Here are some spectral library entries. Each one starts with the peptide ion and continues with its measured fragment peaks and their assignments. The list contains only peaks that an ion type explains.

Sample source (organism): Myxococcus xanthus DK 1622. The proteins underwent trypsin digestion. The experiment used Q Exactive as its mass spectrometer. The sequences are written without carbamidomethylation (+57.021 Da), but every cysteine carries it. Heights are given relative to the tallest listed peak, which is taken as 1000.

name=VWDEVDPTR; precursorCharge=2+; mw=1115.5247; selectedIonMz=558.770
m/e Abundance annotation
102.06 21 immonium E
159.09 300 immonium W
175.12 192 y1
258.16 409 a2
356.19 124 y3-NH3
373.22 1000 y3
401.18 71 b3
431.15 22 int(WDE)
488.25 127 y4
500.72 27 y8-NH3++
698.34 28 y6-H2O
716.36 204 y6
831.38 826 y7
1017.46 103 y8
Confidence: very high

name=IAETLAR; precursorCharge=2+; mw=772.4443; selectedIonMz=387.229
m/e Abundance annotation
84.05 181 immonium E-H2O
86.10 1000 immonium L/I
102.06 101 immonium E
157.13 231 a2
158.09 34 y1-NH3
175.12 256 y1
185.13 163 b2
201.09 29 int(AE)
213.09 99 int(ET-H2O)
229.13 14 y2-NH3
231.10 104 int(ET)
246.16 43 y2
342.21 34 y3-NH3
359.24 465 y3
460.29 106 y4
571.32 33 y5-H2O
589.33 226 y5
642.35 27 y6-H2O
660.37 298 y6
Confidence: high

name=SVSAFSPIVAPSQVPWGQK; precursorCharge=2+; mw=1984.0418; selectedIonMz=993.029
m/e Abundance annotation
159.08 38 int(SA)
159.11 104 a2
183.15 113 int(PI-CO)
187.11 129 b2
211.14 122 int(PI)
235.11 78 int(FS)
256.13 135 b3-H2O
274.14 78 b3
288.14 44 int(SAF-H2O)
298.18 67 int(SPI)
306.14 89 int(SAF)
310.21 102 int(PIV)
313.15 47 int(PSQ)
327.17 285 b4-H2O
332.19 91 y3
345.18 83 b4
381.25 79 int(PIVA)
393.18 89 int(SAFS)
397.24 61 int(SPIV)
412.22 80 int(PSQV)
464.25 56 a5
469.22 46 int(PWGQ)
474.24 118 b5-H2O
492.25 41 b5
518.27 39 y4
561.27 111 b6-H2O
579.28 72 b6
615.33 1000 y5
703.89 40 y13++
714.39 99 y6
842.46 38 y7
929.48 39 y8
1026.54 806 y9
1097.57 510 y10
1196.64 223 y11
1309.73 46 y12
1406.78 573 y13
1493.81 218 y14
Confidence: very high

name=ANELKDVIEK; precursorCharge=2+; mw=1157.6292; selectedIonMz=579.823
m/e Abundance annotation
84.05 94 immonium E-H2O
84.08 376 immonium K-NH3
86.10 1000 immonium L/I
102.06 163 immonium E
129.10 440 y1-H2O
130.09 210 y1-NH3
147.11 354 y1
158.09 60 a2
169.06 111 b2-NH3
186.09 280 b2
187.11 52 int(DV-CO)
215.10 61 int(DV)
244.09 90 int(NE)
258.14 184 y2-H2O
276.16 129 y2
298.10 63 b3-NH3
315.13 231 b3
389.24 51 y3
428.21 54 b4
478.28 66 y8-H2O++
488.31 57 y4
544.30 91 y9++
585.32 50 y5-H2O
603.34 78 y5
671.33 58 b6
731.43 82 y6
770.40 80 b7
844.51 108 y7
Confidence: very high